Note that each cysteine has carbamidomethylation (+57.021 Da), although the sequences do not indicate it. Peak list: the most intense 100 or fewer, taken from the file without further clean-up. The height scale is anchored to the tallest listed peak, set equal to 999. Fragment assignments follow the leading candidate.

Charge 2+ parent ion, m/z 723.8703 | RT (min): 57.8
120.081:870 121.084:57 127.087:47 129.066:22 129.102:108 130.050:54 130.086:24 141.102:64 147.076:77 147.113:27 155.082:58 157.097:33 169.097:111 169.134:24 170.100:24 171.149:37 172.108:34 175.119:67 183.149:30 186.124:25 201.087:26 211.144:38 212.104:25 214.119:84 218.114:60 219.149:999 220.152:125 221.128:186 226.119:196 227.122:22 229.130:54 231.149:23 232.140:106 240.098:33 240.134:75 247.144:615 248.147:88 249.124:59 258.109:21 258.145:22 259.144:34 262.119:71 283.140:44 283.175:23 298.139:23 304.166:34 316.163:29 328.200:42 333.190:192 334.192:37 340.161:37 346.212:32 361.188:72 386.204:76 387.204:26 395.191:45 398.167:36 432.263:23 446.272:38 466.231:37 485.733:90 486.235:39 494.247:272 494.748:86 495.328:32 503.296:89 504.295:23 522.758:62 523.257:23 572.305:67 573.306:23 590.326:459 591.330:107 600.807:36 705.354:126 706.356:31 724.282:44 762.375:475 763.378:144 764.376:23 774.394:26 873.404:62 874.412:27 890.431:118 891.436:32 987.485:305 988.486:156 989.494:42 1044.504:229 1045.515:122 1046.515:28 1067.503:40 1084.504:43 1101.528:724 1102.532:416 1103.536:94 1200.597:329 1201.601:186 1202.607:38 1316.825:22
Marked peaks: 175.12: y1 +R, 232.14: y2 +G, 333.19: y3 +T, 446.27: y4 +L, 503.30: y5 +G, 590.33: y6 +S, 705.35: y7 +D, 762.38: y8 +G, 890.43: y9 +Q, 987.49: y10 +P, 494.25: y10++, 1044.50: y11 +G, 522.76: y11++, 1101.53: y12 +G, 1200.60: y13 +V, 600.81: y13++, 247.14: b2 +FV, 346.21: b3 +V, 316.16: y3-NH3, 873.40: y9-NH3, 485.73: y10-NH3++, 1084.50: y12-NH3, 328.20: b3-H2O, 219.15: a2, 127.09: int(GP-CO), 129.10: int(VG-CO), 155.08: int(GP), 157.10: int(VG), 212.10: int(GGP), 214.12: int(VGG), 226.12: int(PQ), 240.13: int(SGL-H2O), 258.15: int(SGL), 283.14: int(GPQ), 340.16: int(GGPQ), 398.17: int(PQGD), 120.08: imm. F, 121.08: imm. F isotope, 220.15: a2 isotope, 227.12: int(PQ) isotope, 248.15: b2 isotope, 334.19: y3 isotope, 486.24: y10-NH3++ isotope, 494.75: y10++ isotope, 504.30: y5 isotope, 523.26: y11++ isotope, 591.33: y6 isotope, 706.36: y7 isotope, 763.38: y8 isotope, 764.38: y8 2nd isotope, 874.41: y9-NH3 isotope, 891.44: y9 isotope, 988.49: y10 isotope, 989.49: y10 2nd isotope, 1045.52: y11 isotope, 1046.52: y11 2nd isotope, 1102.53: y12 isotope, 1103.54: y12 2nd isotope, 1201.60: y13 isotope, 1202.61: y13 2nd isotope
Top hit: FVVGGPQGDSGLTGR
How sure: very strong, 99%
Mods: none | Calculated mass: 1445.7263 Da | Share of listed intensity explained: 84% | Bond coverage: 13 of 14 | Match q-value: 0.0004 | Precursor neutral mass: 1445.726 Da | Order taken from the database: F1-V2

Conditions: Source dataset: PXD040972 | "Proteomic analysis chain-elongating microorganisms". Digest: trypsin. Mass spectrometer: Q Exactive. Fragmentation method: HCD.